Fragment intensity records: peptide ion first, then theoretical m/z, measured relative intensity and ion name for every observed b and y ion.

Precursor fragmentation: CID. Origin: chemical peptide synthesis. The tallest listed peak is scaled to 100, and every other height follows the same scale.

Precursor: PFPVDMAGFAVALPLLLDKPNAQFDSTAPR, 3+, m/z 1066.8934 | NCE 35
323.661	1	y6++
342.181	1	b3+
343.209	1	y3+
397.196	1	y7++
441.250	3	b4+
444.257	1	y4+
461.225	1	y8++
531.289	10	y5+
556.277	5	b5+
602.291	2	y11++
666.339	10	y12++
687.317	4	b6+
723.852	2	y13++
758.354	9	b7+
780.394	3	y14++
793.384	3	y7+
815.376	2	b8+
836.936	1	y15++
893.478	1	y16++
921.442	1	y8+
942.005	23	y17++
962.444	5	b9+
992.480	1	y9+
998.547	23	y18++
998.552	23	b19++
1034.065	27	y19++
1047.079	1	b20++
1083.599	14	y20++
1106.522	2	y10+
1119.118	48	y21++
1132.550	6	b11+
1139.619	1	b22++
1192.652	30	y22++
1203.575	23	y11+
1203.587	23	b12+
1203.648	23	b23++
1221.163	97	y23++
1256.682	44	y24++
1277.182	1	b24++
1316.671	7	b13+
1322.202	32	y25++
1331.670	6	y12+
1334.696	6	b25++
1379.715	45	y26++
1429.250	8	y27++
1446.697	3	y13+
1464.254	1	b28++
1477.776	100	y28++
1512.781	1	b29++
1526.808	1	b15+
1551.310	1	y29++
1559.781	2	y14+
1639.892	1	b16+
1672.865	1	y15+
1752.976	1	b17+
1785.949	1	y16+
1868.003	1	b18+
1883.002	3	y17+
1996.086	1	y18+
1996.098	1	b19+

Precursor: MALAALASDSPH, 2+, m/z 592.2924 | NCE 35
203.085	6	b2+
253.130	10	y2+
307.132	4	y6++
316.169	20	b3+
340.162	22	y3+
387.206	18	b4+
399.193	1	y8++
434.712	1	y9++
455.188	34	y4+
458.243	36	b5+
491.254	20	y10++
542.221	97	y5+
571.327	64	b6+
613.258	100	y6+
642.364	72	b7+
726.342	60	y7+
729.396	24	b8+
797.379	54	y8+
844.423	35	b9+
868.416	33	y9+
931.455	15	b10+
981.500	16	y10+
1028.508	12	b11+
1052.537	3	y11+

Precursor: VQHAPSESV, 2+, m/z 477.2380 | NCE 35
205.118	32	y2+
228.134	3	b2+
310.661	1	b6++
334.161	2	y3+
363.674	1	y7++
365.193	8	b3+
375.182	7	b7++
418.698	100	b8++
421.193	2	y4+
427.704	5	y8++
436.230	25	b4+
518.246	22	y5+
533.283	2	b5+
589.283	5	y6+
620.315	7	b6+
726.342	6	y7+
749.358	54	b7+
836.390	15	b8+
854.400	3	y8+

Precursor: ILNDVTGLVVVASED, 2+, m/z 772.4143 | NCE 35
227.175	1	b2+
263.087	4	y2+
341.218	2	b3+
350.119	14	y3+
421.157	26	y4+
456.245	4	b4+
520.225	38	y5+
555.314	22	b5+
619.293	100	y6+
656.361	50	b6+
713.383	15	b7+
718.362	78	y7+
826.467	61	b8+
831.446	7	y8+
888.467	19	y9+
925.535	90	b9+
989.515	41	y10+
1024.604	47	b10+
1088.583	4	y11+
1123.672	57	b11+
1194.709	32	b12+
1203.610	3	y12+
1281.741	8	b13+
1317.653	1	y13+
1410.784	1	b14+
1430.737	1	y14+

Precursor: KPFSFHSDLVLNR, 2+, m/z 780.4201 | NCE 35
226.155	2	b2+
289.162	2	y2+
365.216	1	y6++
373.223	8	b3+
402.246	8	y3+
408.732	2	y7++
416.211	1	b7++
460.255	3	b4+
477.262	5	y8++
501.314	8	y4+
530.267	1	b9++
550.796	2	y9++
594.312	11	y10++
607.324	16	b5+
614.398	47	y5+
636.343	2	b11++
667.846	29	y11++
693.364	2	b12++
716.373	100	y12++
729.425	11	y6+
744.383	16	b6+
816.457	33	y7+
831.415	4	b7+
946.442	33	b8+
953.516	43	y8+
1059.526	5	b9+
1100.585	21	y9+
1158.594	10	b10+
1187.617	47	y10+
1271.678	4	b11+
1334.685	28	y11+
1385.721	5	b12+
1431.738	8	y12+

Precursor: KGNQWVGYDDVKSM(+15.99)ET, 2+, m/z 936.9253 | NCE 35
300.167	4	b3+
396.144	3	y3+
428.225	6	b4+
467.233	1	b8++
470.700	1	y8++
483.176	9	y4+
524.746	1	b9++
552.232	2	y9++
580.742	5	y10++
582.259	1	b10++
611.271	26	y5+
614.305	13	b5+
630.277	1	y11++
631.794	2	b11++
710.339	55	y6+
713.373	60	b6+
723.316	1	y12++
739.357	11	b13++
770.394	9	b7+
787.346	2	y13++
812.875	12	b14++
825.366	27	y7+
844.367	1	y14++
872.878	7	y15++
877.396	31	b15++
933.458	1	b8+
940.393	8	y8+
1048.485	50	b9+
1103.456	8	y9+
1160.478	63	y10+
1163.512	100	b10+
1259.546	23	y11+
1262.580	74	b11+
1390.675	62	b12+
1445.625	9	y12+
1477.707	4	b13+
1573.684	1	y13+
1624.742	1	b14+
1687.727	1	y14+
1744.748	4	y15+

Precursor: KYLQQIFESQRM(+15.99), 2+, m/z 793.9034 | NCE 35
292.166	6	b2+
322.154	6	y2+
405.250	7	b3+
407.182	1	y6++
450.213	8	y3+
525.785	1	b8++
527.753	1	y8++
533.308	11	b4+
537.245	45	y4+
569.301	5	b9++
591.782	3	y9++
633.330	1	b10++
648.324	17	y10++
661.367	15	b5+
666.288	42	y5+
711.380	93	b11++
729.856	53	y11++
774.451	37	b6+
813.356	100	y6+
921.519	18	b7+
926.440	50	y7+
1050.562	35	b8+
1054.499	43	y8+
1137.594	9	b9+
1182.557	32	y9+
1265.652	6	b10+
1295.641	39	y10+
1421.754	4	b11+
1458.705	19	y11+

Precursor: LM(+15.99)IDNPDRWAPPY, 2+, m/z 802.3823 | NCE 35
261.127	1	b2+
279.134	9	y2+
374.211	1	b3+
376.187	59	y3+
447.224	2	y4+
489.238	1	b4+
558.267	1	y9++
579.274	1	b9++
603.281	1	b5+
614.793	2	b10++
615.781	1	y10++
633.303	1	y5+
663.319	9	b11++
672.323	1	y11++
700.333	1	b6+
711.845	3	b12++
789.404	1	y6+
815.360	1	b7+
971.461	1	b8+
1001.484	2	y8+
1115.527	2	y9+
1157.541	4	b9+
1228.578	100	b10+
1230.554	2	y10+
1325.631	1	b11+
1343.638	1	y11+

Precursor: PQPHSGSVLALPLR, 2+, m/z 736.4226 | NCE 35
226.119	5	b2+
288.203	1	y2+
323.171	1	b3+
346.162	1	b7++
385.256	8	y3+
391.268	1	y7++
395.696	1	b8++
452.238	1	b9++
460.230	2	b4+
463.295	1	y9++
498.340	5	y4+
544.298	1	b11++
547.262	3	b5+
569.377	5	y5+
575.341	7	y11++
604.284	2	b6+
623.867	100	y12++
649.367	1	b13++
682.461	5	y6+
687.896	2	y13++
691.316	1	b7+
781.529	2	y7+
790.384	2	b8+
868.561	2	y8+
903.468	3	b9+
925.583	9	y9+
974.505	4	b10+
1012.615	19	y10+
1087.589	7	b11+
1149.674	3	y11+
1184.642	1	b12+
1246.727	38	y12+
1297.726	1	b13+
1374.785	1	y13+